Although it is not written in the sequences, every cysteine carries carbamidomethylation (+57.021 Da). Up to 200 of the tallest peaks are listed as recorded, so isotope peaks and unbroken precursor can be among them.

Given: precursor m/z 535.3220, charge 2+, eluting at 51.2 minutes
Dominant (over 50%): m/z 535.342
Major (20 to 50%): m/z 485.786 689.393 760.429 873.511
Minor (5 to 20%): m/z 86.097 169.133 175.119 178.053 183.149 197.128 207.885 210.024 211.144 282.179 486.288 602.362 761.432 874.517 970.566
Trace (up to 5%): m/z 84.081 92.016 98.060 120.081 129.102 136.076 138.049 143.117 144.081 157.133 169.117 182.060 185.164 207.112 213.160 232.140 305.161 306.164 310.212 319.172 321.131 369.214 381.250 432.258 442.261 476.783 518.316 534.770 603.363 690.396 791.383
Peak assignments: 175.12 (y1); 232.14 (y2); 319.17 (y3); 432.26 (y4); 602.36 (y6); 689.39 (y7); 760.43 (y8); 873.51 (y9); 970.57 (y10); 485.79 (y10^2); 197.13 (b2); 310.21 (b3); 381.25 (b4); 476.78 (y10-H2O^2); 169.13 (a2); 183.15 (int(PL-CO)); 211.14 (int(PL)); 282.18 (int(PLA)); 369.21 (int(PLAS)); 86.10 (imm L/I); 486.29 (y10^2 13C); 603.36 (y6 13C); 690.40 (y7 13C); 761.43 (y8 13C); 874.52 (y9 13C)
Candidate sequences:
  VPLASGLLSGR | secure
Error: +0.3 ppm
Bonds covered: 9 of 10
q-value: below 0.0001
Source protein: Oxidoreductase (RAM_01445, A0A9R0U5Q6)
Taxon: Amycolatopsis mediterranei
Order not shown by the fragments: G6-L7

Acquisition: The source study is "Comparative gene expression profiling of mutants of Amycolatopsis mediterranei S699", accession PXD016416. The material is from Amycolatopsis mediterranei S699. Experimental condition: material: cells. Digestion protease: trypsin. The experiment used Q Exactive as its mass spectrometer.